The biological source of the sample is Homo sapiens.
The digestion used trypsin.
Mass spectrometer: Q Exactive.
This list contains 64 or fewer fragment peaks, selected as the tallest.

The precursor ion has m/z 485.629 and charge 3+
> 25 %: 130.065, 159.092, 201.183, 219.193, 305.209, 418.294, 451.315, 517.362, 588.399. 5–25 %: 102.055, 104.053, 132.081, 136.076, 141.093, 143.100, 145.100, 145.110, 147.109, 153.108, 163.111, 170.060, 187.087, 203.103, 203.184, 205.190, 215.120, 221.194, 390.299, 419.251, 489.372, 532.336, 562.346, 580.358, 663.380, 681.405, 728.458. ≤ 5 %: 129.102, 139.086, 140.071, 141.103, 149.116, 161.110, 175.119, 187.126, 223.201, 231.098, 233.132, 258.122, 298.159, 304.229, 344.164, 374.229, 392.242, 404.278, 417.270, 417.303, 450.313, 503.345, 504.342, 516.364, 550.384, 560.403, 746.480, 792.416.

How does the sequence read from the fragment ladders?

The precursor has m/z 485.629 and charge 3+, which gives a neutral mass of 1453.865 Da.

The y ladder begins at 19.018 (water plus a proton) and is read from the C-terminus:
y1 451.315: +432.297 = K(+304.21)
y2 580.358: +129.043 = E
y3 681.405: +101.047 = T
From the last y ion to the intact peptide (MH+): 773.47 = an open gap

We read the b series from the N-terminus, starting from a proton (1.007):
b1 418.294: +417.287 = L/I with the terminal +304.21
b2 517.362: +99.068 = V
b3 588.399: +71.037 = A

b 588.399 plus y 681.405 differs from the neutral mass plus two protons by 186.08 = W

(itraq8)-IVAWTEK(itraq8), calculated mass 1453.875 Da, is the peptide that was matched. Telling L from I takes more than these masses.

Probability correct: 98%
Assigned peaks: 102.055 (Imm-E) | 159.092 (Imm-W) | 203.103 (internal TE-CO) | 231.098 (internal TE) | 258.122 (internal AW) | 305.209 (intact tag) | 390.299 (a1) | 418.294 (b1) | 451.315 (y1) | 489.372 (a2) | 517.362 (b2) | 560.403 (a3) | 562.346 (y2-H2O) | 580.358 (y2) | 588.399 (b3) | 681.405 (y3)